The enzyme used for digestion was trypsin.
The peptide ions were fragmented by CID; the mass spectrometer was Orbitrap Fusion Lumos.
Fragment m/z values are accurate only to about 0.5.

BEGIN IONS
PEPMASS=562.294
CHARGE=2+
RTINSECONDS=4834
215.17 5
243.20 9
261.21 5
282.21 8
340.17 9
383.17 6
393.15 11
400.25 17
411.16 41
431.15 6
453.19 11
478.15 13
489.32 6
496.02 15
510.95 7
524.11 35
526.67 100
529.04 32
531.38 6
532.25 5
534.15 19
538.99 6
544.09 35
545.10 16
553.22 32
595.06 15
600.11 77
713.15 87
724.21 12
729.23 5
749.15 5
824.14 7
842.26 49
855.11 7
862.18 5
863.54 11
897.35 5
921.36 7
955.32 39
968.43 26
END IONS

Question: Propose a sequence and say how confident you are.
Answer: APLELAEMLH, 99%

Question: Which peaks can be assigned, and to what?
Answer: 526.67 = y9++, 713.15 = y6, 600.11 = y5, 842.26 = y7, 411.16 = b4, 955.32 = y8, 524.11 = b5, 553.22 = precursor-H2O++, 529.04 = y4, 968.43 = b9, 400.25 = y3, 595.06 = b6, 478.15 = y8++, 724.21 = b7, 393.15 = b4-H2O, 282.21 = b3, 510.95 = y4-H2O, 824.14 = y7-H2O, 855.11 = b8, 383.17 = a4